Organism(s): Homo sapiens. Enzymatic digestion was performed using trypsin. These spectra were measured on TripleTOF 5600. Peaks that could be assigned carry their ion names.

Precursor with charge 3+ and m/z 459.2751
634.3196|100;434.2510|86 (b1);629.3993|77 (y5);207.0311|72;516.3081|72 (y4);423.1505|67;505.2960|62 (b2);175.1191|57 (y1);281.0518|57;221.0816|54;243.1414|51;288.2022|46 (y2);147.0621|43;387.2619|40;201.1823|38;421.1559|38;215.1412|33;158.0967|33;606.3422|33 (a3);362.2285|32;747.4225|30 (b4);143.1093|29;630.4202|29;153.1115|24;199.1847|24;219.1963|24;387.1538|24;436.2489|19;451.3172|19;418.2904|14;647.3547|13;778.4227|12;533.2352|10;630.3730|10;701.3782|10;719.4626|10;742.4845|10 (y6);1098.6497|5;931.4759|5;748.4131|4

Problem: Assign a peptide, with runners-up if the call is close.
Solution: (itraq8)-EAEILEVLR
Estimated confidence: 99%

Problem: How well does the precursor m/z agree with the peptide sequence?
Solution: The theoretical m/z is 459.2748, which gives an error of +0.7 ppm.

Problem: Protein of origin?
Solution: Oxygen-dependent coproporphyrinogen-III oxidase, mitochondrial (CPOX, P36551), residues 439 to 447.

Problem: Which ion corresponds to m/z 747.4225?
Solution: The peak at m/z 747.4225 comes from b4, that is, the first 4 residues (EAEI), charge 1+.

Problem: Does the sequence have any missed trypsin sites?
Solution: Missed sites: 0.